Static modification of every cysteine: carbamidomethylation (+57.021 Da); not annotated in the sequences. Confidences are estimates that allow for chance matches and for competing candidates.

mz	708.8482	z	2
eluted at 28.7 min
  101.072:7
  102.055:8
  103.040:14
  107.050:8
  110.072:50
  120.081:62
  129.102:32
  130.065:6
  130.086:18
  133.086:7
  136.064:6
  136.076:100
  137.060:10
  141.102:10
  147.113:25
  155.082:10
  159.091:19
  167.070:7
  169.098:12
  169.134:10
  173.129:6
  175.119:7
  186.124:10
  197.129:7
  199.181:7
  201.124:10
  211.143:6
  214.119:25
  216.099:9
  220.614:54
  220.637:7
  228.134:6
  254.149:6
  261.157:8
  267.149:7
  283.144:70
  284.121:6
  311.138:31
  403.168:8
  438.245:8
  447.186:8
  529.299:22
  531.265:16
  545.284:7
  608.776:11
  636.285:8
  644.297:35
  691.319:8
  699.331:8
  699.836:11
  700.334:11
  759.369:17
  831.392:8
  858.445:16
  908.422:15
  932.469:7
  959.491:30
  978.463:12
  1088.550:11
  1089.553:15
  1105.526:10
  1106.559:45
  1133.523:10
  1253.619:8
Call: YFFTVIDAPGHK with a sodium ion in place of a proton (+21.982 Da); the site is not settled
Posterior probability: 0.90
Labelled peaks: 147.113 y1 +K; 438.245 y4 +PGH; 759.369 y7 +ID[Cation:Na]A; 858.445 y8 +V; 959.491 y9 +T; 1106.559 y10 +F; 1253.619 y11 +F; 311.138 b2 +YF; 908.422 b7; 1133.523 b10 +APG; 129.102 y1-18; 130.086 y1-17; 267.149 y2-17; 1088.550 y10-18; 283.144 a2; 1105.526 a10; 699.836 p-18^2+; 700.334 p-17^2+; 141.102 internal AP-28; 155.082 internal PG; 169.098 internal AP; 173.129 internal TV-28; 201.124 internal TV; 110.072 immonium H; 120.081 immonium F; 136.076 immonium Y

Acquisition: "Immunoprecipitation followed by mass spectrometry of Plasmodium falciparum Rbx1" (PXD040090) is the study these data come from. Sample origin: Plasmodium falciparum 3D7. Sample details: treatment: Myc-Trap immunoprecipitation; extract: anti-Myc immunoprecipitate eluate. The protein sample was treated with trypsin for digestion. Instrument = Q Exactive HF; fragmentation = HCD.